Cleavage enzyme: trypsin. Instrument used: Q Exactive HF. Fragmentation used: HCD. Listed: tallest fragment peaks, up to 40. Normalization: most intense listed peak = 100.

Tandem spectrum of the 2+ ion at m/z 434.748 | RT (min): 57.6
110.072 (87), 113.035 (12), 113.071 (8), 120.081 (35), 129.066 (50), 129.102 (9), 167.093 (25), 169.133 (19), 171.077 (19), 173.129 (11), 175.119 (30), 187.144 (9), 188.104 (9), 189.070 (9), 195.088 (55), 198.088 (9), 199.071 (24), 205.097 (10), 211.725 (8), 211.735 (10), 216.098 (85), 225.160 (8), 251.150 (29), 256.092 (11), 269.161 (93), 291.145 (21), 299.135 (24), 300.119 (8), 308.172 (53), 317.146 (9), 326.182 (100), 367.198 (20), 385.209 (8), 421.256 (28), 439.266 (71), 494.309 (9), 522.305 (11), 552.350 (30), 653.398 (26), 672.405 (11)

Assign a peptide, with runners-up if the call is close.
TNTLLGHL, confident

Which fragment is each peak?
{"imm(H)": 110.072, "internal GH-CO": 167.093, "a2": 188.104, "internal GH": 195.088, "b2-H2O": 198.088, "b2-NH3": 199.071, "b2": 216.098, "y2-H2O": 251.150, "y2": 269.161, "b3-H2O": 299.135, "b3-NH3": 300.119, "y3-H2O": 308.172, "b3": 317.146, "y3": 326.182, "y4-H2O": 421.256, "y4": 439.266, "y5": 552.350, "y6": 653.398}

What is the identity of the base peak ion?
m/z 326.182, ion y3, the last 3 residues (GHL), charge 1+.

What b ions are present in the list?
b2 and b3.